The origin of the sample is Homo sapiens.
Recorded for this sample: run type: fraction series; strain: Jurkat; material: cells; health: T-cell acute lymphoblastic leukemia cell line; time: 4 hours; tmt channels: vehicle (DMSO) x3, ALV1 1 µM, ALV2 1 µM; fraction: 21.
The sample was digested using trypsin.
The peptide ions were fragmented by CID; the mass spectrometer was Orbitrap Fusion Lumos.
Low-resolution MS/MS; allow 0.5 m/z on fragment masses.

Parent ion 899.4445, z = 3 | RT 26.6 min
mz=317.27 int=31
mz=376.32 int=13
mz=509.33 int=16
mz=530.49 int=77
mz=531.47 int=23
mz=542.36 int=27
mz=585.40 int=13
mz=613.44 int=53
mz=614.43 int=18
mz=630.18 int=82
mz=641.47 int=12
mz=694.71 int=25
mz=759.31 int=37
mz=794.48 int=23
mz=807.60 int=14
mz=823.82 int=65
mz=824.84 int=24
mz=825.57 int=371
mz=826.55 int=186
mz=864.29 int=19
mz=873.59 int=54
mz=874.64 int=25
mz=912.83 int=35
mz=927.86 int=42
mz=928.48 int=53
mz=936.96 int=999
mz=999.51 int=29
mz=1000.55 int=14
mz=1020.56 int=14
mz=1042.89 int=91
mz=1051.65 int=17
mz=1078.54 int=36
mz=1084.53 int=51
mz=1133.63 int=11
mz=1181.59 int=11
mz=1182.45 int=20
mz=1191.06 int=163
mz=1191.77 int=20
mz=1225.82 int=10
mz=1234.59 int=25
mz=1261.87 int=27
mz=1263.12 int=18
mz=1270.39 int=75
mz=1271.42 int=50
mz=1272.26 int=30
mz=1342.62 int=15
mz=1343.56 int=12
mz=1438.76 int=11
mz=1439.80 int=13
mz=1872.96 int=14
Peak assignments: {"317.27": "b1", "376.32": "y1", "530.49": "y3", "531.47": "y3 13C", "542.36": "b3", "613.44": "b4", "614.43": "b4 13C", "630.18": "y9²⁺", "823.82": "y12²⁺", "825.57": "b6", "826.55": "b6 13C", "873.59": "y6", "874.64": "y6 13C", "912.83": "b14²⁺", "1042.89": "y16²⁺", "1051.65": "b8", "1191.06": "y19²⁺", "1438.76": "b11"}
Putative peptide: [+229.1629]-SPQAPDPEEEENRDSQQPGK[+229.1629] (99%)
Theoretical neutral mass: 2695.3091 Da
Mass error: +0.9 ppm
Intensity explained: 43%
Bond coverage: 9 of 19
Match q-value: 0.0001
Source protein: Fanconi anemia group E protein (FANCE, Q9HB96)
Protein positions: 180-199
Taxon: Homo sapiens